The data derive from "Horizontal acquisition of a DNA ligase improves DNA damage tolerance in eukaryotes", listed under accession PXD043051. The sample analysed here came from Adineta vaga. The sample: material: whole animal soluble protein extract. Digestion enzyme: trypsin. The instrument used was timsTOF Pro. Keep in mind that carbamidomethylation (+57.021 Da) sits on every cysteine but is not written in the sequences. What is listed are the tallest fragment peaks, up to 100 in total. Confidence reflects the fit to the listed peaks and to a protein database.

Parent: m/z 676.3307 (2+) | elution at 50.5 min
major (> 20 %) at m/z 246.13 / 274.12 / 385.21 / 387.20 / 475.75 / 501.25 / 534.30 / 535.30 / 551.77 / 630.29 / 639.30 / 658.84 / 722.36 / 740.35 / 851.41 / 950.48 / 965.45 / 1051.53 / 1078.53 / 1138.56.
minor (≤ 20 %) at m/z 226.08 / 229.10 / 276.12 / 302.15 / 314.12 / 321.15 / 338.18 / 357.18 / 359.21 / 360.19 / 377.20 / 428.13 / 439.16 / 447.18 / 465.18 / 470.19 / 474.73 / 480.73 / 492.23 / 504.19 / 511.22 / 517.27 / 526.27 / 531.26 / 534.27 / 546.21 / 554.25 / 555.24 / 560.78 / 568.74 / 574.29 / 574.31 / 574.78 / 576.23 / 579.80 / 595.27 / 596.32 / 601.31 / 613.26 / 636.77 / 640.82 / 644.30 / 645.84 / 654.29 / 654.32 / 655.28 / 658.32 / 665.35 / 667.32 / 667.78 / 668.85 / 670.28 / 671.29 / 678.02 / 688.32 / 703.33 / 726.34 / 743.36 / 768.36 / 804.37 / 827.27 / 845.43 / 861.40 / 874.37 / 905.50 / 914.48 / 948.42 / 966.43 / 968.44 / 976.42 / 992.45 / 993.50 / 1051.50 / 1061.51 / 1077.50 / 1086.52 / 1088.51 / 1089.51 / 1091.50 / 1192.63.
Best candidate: CILNEGMPVYR, 0.99
Molecular formula: C58H94N16O17S2; Monoisotopic mass: 1350.6424 Da; Error: +3.3 ppm; Cleavages seen: 8 of 10; Precursor neutral mass: 1350.647 Da
Assigned peaks: {"1078.53": "y9", "965.45": "y8", "722.36": "y6", "534.30": "y4", "274.12": "b2", "246.13": "a2", "851.41": "y7", "630.29": "b5", "387.20": "b3", "501.25": "b4", "665.35": "y5", "667.32": "parent-H2O++", "613.26": "b5-NH3", "1061.51": "y9-NH3", "338.18": "y2", "517.27": "y4-NH3", "670.28": "b6-NH3", "357.18": "int. LNE", "321.15": "y2-NH3", "948.42": "y8-NH3", "360.19": "int. PVY", "359.21": "a3", "531.26": "y9-NH3++", "596.32": "y10++", "229.10": "int. MP"}